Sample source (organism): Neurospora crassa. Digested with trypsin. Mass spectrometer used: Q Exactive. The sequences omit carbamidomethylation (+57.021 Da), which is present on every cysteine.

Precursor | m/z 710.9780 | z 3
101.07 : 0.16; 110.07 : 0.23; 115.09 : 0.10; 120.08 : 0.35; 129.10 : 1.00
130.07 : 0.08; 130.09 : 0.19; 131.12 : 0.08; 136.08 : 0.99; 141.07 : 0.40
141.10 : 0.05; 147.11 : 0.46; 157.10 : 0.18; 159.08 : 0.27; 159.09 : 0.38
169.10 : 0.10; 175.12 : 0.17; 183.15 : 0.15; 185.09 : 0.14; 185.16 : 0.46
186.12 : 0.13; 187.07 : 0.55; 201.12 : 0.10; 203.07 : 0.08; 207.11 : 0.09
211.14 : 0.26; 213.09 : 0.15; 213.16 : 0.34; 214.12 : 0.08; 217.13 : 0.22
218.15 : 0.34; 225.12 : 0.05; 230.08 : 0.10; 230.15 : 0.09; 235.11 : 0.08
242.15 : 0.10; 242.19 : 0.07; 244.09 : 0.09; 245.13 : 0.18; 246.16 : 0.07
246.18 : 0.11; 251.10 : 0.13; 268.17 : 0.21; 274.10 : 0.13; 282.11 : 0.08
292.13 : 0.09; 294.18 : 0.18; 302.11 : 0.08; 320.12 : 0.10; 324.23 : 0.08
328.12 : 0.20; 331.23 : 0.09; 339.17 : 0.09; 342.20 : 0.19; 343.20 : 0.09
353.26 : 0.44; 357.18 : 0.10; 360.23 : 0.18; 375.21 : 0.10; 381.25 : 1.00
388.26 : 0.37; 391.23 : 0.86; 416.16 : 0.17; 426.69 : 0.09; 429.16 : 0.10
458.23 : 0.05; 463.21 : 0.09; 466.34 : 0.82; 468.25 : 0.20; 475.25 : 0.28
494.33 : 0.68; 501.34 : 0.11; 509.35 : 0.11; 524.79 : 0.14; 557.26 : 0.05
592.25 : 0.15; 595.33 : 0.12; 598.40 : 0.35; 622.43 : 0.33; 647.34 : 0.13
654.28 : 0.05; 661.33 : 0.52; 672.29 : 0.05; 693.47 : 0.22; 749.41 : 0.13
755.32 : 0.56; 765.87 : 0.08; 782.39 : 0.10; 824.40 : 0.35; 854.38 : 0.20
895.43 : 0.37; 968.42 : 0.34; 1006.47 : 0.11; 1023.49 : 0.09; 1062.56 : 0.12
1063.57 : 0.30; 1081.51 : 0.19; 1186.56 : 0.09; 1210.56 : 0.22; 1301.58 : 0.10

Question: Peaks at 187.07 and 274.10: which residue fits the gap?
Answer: Here the gap is 87.03, a match for serine (S) with its residue mass of 87.03.

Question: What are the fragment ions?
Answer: y1+ (147.11); y2+ (246.18); y3+ (360.23); y4+ (475.25); y5+ (661.33); y6+ (824.40); y7+ (895.43); y8+ (1023.49); y9+ (1186.56); y10+ (1301.58); y12++ (765.87); b2+ (187.07); b3+ (274.10); b12++ (654.28); y1-H2O+ (129.10); y1-NH3+ (130.09); y3-NH3+ (343.20); y4-NH3+ (458.23); y8-NH3+ (1006.47); a2+ (159.08); int. PDD (328.12); int. WDN (416.16); int. PDDT (429.16); int. PDDTK (557.26); int. PDDTKD (672.29); Imm-Q (101.07); Imm-Y (136.08); Imm-W (159.09)

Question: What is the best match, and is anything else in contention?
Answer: ADSPDDTKDYQAYWDNVK
ID confidence: 99%

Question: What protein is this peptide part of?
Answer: Phenylalanine--tRNA ligase alpha subunit (NCU05095, Q1K5N8), residues 295 to 312.